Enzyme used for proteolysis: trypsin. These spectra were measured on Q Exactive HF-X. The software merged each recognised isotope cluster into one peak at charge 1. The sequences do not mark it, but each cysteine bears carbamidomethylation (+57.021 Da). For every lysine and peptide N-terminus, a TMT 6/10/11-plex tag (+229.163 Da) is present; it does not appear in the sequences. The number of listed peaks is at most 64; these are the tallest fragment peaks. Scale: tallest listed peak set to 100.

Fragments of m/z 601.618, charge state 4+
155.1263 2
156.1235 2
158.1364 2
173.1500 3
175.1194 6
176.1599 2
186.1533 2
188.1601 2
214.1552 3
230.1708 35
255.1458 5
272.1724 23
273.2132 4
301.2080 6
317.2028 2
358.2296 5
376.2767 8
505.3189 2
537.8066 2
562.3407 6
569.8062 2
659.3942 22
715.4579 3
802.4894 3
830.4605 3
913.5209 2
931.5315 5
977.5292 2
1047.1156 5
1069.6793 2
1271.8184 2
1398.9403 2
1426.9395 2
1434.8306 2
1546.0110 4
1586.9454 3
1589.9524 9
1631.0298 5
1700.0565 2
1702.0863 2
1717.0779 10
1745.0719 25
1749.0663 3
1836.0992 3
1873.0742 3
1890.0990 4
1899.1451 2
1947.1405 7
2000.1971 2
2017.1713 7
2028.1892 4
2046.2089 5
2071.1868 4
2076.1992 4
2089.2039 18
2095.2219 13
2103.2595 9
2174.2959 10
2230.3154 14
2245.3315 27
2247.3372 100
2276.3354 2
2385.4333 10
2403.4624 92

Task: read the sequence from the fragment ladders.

The precursor, m/z 601.618 with charge state 4+, has neutral mass 2402.443 Da.

The y ladder begins at 19.018 (water plus a proton) and is read from the C-terminus:
y1 376.2767: +357.2589 = K(+229.16)
y2 505.3189: +129.0422 = E
y3 562.3407: +57.0218 = G
y4 659.3942: +97.0535 = P
y6 830.4605: +171.0663 = tentatively G + N, order unknown
y7 977.5292: +147.0687 = F
y(n) 1749.0663: +771.5371 = an open gap
y(n) 1836.0992: +87.0329 = S
y(n) 2103.2595: +267.1603 = an open gap
From the last y ion to the intact peptide (MH+): 300.19 = A with the terminal +229.16

b series, read from the N-terminus, starting from a proton (1.007):
b1 301.2080: +300.2007 = A with the terminal +229.16
b2 358.2296: +57.0216 = G
b(n) 1069.6793: +711.4497 = an open gap
b(n) 1426.9395: +357.2602 = K(+229.16)
b(n) 1631.0298: +204.0903 = tentatively F + G, order unknown
b(n) 1745.0719: +114.0421 = N
b(n) 1899.1451: +154.0732 = tentatively G + P, order unknown
b(n) 2028.1892: +129.0441 = E
What remains between the final b ion and the whole peptide (MH+, less water)? 357.25 = K(+229.16)

The complement of y 1836.0992 lies 210.13 from b 358.2296: tentatively L/I + P, order unknown
The complement of y 1749.0663 lies 414.29 from b 1069.6793: tentatively G + K(+229.16), order unknown
The complement of y 830.4605 lies 57.03 from b 1631.0298: G

Partial sequence: AG[gap 210.13]S[gap 414.29]KFGNPGEK.

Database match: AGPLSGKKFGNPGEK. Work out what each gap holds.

Gap 210.13 -> PL (210.137)
Gap 414.29 -> GK[+229.1629] (414.279)
Whole peptide: calculated 2402.446 Da, measured 2402.443.

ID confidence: firm, 99%
Fragment ions: 230.1708 tag ion, 273.2132 a1, 301.2080 b1, 358.2296 b2, 376.2767 y1, 505.3189 y2, 562.3407 y3, 659.3942 y4, 830.4605 y6, 977.5292 y7, 1069.6793 b7, 1398.9403 a8, 1426.9395 b8, 1631.0298 b10, 1717.0779 a11, 1745.0719 b11, 1749.0663 y10, 1836.0992 y11, 1899.1451 b13, 2000.1971 a14, 2028.1892 b14, 2103.2595 y14, 2403.4624 prec